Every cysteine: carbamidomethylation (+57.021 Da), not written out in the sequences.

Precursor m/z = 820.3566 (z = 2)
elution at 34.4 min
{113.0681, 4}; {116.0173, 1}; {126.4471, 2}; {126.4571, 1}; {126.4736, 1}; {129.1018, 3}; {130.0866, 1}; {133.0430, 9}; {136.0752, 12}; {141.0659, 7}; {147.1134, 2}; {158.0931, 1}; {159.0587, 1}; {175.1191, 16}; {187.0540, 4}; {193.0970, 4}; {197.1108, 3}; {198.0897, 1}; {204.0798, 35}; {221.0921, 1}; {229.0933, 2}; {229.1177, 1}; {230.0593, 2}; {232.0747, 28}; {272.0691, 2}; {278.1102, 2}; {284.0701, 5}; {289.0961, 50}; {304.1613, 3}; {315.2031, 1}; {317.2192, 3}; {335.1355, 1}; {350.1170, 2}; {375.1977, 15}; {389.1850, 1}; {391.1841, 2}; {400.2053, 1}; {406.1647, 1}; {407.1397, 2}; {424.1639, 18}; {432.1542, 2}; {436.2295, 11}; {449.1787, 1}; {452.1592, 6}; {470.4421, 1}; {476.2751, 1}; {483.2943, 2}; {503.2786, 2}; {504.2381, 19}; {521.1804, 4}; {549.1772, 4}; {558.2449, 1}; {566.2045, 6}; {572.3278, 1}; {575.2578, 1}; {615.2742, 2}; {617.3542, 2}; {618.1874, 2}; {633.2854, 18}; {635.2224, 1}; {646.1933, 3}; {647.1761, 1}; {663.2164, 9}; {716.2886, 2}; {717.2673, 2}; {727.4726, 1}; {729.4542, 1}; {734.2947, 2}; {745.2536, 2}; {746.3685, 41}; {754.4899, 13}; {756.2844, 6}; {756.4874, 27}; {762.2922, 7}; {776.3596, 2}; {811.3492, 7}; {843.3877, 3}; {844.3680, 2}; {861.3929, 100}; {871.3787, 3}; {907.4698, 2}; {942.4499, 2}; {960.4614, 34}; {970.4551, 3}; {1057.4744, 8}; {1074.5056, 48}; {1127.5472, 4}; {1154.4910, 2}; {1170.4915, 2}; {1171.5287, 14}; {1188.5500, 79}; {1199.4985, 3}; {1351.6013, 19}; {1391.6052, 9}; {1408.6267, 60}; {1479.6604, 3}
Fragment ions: 175.1191 is y1, 304.1613 is y2, 375.1977 is y3, 504.2381 is y4, 633.2854 is y5, 746.3685 is y6, 861.3929 is y7, 960.4614 is y8, 1074.5056 is y9, 1188.5500 is y10, 1351.6013 is y11, 1408.6267 is y12, 1479.6604 is y13, 232.0747 is b2, 289.0961 is b3, 452.1592 is b4, 566.2045 is b5, 158.0931 is y1-NH3, 615.2742 is y5-H2O, 843.3877 is y7-H2O, 844.3680 is y7-NH3, 942.4499 is y8-H2O, 1057.4744 is y9-NH3, 1171.5287 is y10-NH3, 1391.6052 is y12-NH3, 549.1772 is b5-NH3, 663.2164 is b6-NH3, 762.2922 is b7-NH3, 133.0430 is a1, 204.0798 is a2, 424.1639 is a4, 811.3492 is precursor-H2O++, 193.0970 is internal-GY-CO, 221.0921 is internal-GY, 229.0933 is internal-NN, 229.1177 is internal-DL, 335.1355 is internal-GYN, 449.1787 is internal-GYNN, 136.0752 is immonium Y
Proposed peptide: CAGYNNVDLEEAER
Match confidence: confident
Elemental formula: C66H102N20O27S
Precursor mass error: +2.6 ppm
Source protein: D-lactate dehydrogenase (SMACR_01464, A0A8S8ZUD3)
Residues: 93-106
Residues the ladder does not order: none

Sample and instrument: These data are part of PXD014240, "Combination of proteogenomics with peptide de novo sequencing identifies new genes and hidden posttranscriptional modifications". Species of origin: Sordaria macrospora. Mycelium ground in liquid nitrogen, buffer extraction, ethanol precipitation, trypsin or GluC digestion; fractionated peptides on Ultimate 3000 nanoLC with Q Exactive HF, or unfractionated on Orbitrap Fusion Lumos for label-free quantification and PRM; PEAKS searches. Sample details: strain: R19027 (wild type); genotype: wild type; genome: PRJNA391581; material: mycelium; time: 7 days; medium: BMM liquid medium; method: trypsin digestion, pH 8. The enzyme used for digestion was trypsin.